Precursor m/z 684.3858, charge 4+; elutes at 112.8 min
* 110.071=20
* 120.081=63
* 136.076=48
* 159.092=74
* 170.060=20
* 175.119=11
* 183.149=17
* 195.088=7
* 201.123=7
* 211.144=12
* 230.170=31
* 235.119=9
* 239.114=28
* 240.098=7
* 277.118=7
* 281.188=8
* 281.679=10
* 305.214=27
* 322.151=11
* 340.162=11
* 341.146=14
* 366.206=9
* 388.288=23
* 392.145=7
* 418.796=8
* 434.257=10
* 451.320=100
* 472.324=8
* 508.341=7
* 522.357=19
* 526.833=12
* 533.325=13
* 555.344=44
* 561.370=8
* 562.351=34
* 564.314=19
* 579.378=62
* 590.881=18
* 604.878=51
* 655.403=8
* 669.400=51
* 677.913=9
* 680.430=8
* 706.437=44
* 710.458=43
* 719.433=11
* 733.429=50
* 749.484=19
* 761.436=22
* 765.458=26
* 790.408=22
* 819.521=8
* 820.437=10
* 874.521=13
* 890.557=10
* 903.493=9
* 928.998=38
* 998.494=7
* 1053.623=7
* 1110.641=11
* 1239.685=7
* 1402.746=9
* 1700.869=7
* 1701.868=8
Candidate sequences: {"[TMTpro]-K[TMTpro]VSEGVEQFEDIWQK[TMTpro]": 0.99}
Molecular formula: C106[13C]21H199N23[15N]6O36
Calculated mass: 2733.5159 Da
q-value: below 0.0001
Protein: CCR4-NOT transcription complex subunit 3 (CNOT3, O75175)
Taxon: Homo sapiens
Explained peaks: 451.32 = y1 +K[TMTpro], 579.38 = y2 +Q, 765.46 = y3 +W, 418.80 = b2 2+ +[TMTpro]-K[TMTpro]V, 526.83 = b4 2+ +SE, 555.34 = b5 2+ +G, 604.88 = b6 2+ +V, 669.40 = b7 2+ +E, 733.43 = b8 2+ +Q, 929.00 = b11 2+ +FED, 561.37 = y2-H2O, 562.35 = y2-NH3, 281.68 = y2-NH3 2+, 277.12 = FE internal, 392.15 = FED internal, 120.08 = imm. F, 159.09 = imm. W, 305.21 = cleaved tag

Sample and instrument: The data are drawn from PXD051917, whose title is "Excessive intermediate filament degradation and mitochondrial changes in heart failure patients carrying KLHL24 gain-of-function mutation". Species: Homo sapiens. Protein digestion was performed with trypsin. Mass spectrometer: Orbitrap Exploris 480. Fragmentation method: HCD.